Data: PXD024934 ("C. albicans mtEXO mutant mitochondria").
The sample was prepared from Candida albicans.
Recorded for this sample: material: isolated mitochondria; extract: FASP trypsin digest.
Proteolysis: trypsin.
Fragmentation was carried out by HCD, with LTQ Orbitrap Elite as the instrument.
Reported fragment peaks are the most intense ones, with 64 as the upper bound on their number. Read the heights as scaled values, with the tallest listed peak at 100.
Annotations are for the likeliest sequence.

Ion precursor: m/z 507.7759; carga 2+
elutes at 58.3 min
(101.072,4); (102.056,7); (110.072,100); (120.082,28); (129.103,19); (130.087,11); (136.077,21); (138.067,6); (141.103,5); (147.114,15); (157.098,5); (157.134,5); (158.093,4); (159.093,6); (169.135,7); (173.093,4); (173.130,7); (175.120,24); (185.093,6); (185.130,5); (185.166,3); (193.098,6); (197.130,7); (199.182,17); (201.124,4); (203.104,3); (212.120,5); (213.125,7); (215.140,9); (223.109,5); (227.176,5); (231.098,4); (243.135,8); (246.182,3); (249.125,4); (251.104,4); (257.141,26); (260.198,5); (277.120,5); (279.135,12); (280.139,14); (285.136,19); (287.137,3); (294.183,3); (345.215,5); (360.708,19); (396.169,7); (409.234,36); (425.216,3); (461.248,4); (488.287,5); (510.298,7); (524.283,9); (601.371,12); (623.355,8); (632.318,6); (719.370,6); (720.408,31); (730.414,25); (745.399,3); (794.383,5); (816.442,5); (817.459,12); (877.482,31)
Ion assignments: 175.12 = y1, 488.29 = y4, 601.37 = y5, 730.41 = y6, 877.48 = y7, 285.14 = b2, 158.09 = y1-NH3, 287.14 = y2-NH3, 396.17 = b3-H2O, 257.14 = a2, 102.06 = imm(E), 110.07 = imm(H), 120.08 = imm(F)
Sequence: HFELAIER
P(correct): 99%
Other contenders: none close
Modified residues: none; Calculated monoisotopic mass: 1013.5294 Da; Precursor mass error: +7.7 ppm; Share of listed intensity explained: 41%; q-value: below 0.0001; Protein match: M-AAA protease subunit (CAALFM_C200700WA, Q5AD10); Protein's organism: Candida albicans; Observed mass: 1013.537 Da; Stretches of unproven order: A5-E7